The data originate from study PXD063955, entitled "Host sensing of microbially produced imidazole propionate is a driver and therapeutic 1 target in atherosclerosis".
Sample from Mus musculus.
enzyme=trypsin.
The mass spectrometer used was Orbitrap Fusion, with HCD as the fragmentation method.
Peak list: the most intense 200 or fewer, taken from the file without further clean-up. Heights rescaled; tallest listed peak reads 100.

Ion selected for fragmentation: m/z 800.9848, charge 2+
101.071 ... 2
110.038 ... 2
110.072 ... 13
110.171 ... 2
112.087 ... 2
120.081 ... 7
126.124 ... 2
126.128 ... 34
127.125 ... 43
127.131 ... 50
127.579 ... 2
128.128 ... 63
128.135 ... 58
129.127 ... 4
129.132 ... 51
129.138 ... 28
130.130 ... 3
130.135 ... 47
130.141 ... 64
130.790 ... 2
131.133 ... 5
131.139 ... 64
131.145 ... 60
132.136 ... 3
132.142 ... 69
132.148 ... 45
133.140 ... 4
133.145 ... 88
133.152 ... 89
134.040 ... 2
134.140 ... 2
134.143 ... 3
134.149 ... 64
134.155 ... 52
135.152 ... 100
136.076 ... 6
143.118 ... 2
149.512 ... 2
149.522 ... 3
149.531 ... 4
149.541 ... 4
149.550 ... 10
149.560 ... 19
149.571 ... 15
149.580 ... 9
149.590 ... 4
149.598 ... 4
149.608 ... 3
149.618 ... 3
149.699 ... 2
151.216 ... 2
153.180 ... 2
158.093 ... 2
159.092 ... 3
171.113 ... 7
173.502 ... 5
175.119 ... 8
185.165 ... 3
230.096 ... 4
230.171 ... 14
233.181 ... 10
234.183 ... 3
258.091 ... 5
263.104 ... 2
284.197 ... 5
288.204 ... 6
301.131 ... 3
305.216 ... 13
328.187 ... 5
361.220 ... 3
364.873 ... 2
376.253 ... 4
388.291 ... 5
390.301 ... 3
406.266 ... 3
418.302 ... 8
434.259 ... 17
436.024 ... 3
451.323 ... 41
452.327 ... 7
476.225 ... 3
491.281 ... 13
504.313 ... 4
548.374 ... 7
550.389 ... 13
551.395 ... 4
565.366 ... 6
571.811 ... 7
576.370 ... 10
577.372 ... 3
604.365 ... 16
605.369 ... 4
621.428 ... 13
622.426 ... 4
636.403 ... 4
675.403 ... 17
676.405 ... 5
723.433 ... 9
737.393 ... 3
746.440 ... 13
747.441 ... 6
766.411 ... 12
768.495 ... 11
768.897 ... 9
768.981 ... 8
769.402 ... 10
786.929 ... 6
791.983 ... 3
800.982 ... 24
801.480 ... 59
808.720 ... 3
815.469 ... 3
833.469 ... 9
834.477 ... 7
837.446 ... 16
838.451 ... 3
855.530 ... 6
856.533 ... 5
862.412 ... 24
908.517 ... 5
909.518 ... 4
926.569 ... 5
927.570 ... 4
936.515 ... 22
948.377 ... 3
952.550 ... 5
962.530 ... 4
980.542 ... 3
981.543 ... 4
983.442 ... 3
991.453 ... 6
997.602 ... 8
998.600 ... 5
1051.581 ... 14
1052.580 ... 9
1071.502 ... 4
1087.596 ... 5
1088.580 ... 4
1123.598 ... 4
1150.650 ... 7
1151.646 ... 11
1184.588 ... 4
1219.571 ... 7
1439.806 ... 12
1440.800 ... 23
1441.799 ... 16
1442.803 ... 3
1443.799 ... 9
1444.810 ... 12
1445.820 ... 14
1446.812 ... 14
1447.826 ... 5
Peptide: (+304.21)-EGIAASFAVK(+304.21) (99%)
PTMs: a TMTpro tag on the N-terminus and a TMTpro tag on K10; Calculated mass: 1599.9481 Da; Precursor mass error: +4.3 ppm; Matched intensity: 70%; Protein: eIF5-mimic protein 1 (Bzw2, Q91VK1); Location: 180-189; Species: Mus musculus; Measured neutral mass: 1599.955 Da
Peaks accounted for: reporter 135.152 | reporter 133.152 | reporter 133.145 | reporter 132.142 | reporter 131.139 | reporter 130.141 | reporter 134.149 | reporter 128.128 | reporter 131.145 | reporter 128.135 | reporter 134.155 | reporter 129.132 | reporter 127.131 | reporter 130.135 | reporter 132.148 | reporter 127.125 | y1 451.323 | reporter 126.128 | reporter 129.138 | precursor 2+ 800.982 | b4 675.403 | b1 434.259 | b3 604.365 | b8 1051.581 | y3 621.428 | b5 746.440 | intact tag 305.216 | y2 550.389 | b2 491.281 | y4 768.495 | a3 576.370 | b8 iso1 1052.580 | b6 833.469 | y7 997.602 | y1 iso1 452.327 | b9 1150.650 | imm(F) 120.081 | b6 iso1 834.477 | b5 iso1 747.441 | y5 855.530 | y5 iso1 856.533 | y6 926.569 | y7 iso1 998.600 | b4 iso1 676.405 | a7 952.550 | reporter 131.133 | y6 iso1 927.570 | y3 iso1 622.426 | b3 iso1 605.369 | reporter 129.127 | reporter 133.140 | b7-H2O 962.530 | y2 iso1 551.395 | b7 iso1 981.543 | b7 980.542 | reporter 134.143 | a3 iso1 577.372 | reporter 130.130 | b6-H2O 815.469 | precursor-H2O 2+ 791.983 | a1 406.266 | reporter 132.136 | reporter 126.124 | reporter 134.140